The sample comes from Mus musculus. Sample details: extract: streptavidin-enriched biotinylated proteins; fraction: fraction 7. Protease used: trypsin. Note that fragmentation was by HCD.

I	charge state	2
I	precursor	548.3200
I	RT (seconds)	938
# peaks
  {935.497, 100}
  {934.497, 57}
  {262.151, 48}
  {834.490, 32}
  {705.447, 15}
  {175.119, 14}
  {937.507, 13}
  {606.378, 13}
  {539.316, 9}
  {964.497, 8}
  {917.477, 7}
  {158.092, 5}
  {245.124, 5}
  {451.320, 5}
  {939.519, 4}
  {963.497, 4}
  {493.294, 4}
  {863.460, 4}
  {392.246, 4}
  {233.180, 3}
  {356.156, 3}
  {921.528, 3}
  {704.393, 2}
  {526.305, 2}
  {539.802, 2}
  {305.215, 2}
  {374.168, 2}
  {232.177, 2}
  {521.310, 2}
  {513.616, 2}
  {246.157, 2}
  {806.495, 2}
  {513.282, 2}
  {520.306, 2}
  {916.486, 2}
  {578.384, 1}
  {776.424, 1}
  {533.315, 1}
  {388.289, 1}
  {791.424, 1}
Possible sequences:
  [TMTpro]-STLVESR (confidence 0.99)
Modified residues: a TMTpro tag on the N-terminus
Monoisotopic mass: 1094.6256 Da
Precursor error: -0.2 ppm
Intensity explained: 42%
Backbone bonds with an ion: 6 of 6
From protein: Serine/threonine-protein kinase mTOR (Mtor, Q9JLN9)
Protein positions: 354-360
Observed mass: 1094.625 Da
Residues the ladder does not order: none
Peak assignments: 158.09 is y1-NH3; 175.12 is y1; 245.12 is y2-NH3; 262.15 is y2; 305.22 is tag ion; 374.17 is y3-NH3; 392.25 is b1; 493.29 is b2; 539.32 is precursor-H2O^2+; 539.80 is precursor-NH3^2+; 578.38 is a3; 606.38 is b3; 704.39 is y6; 705.45 is b4; 806.50 is a5; 834.49 is b5; 921.53 is b6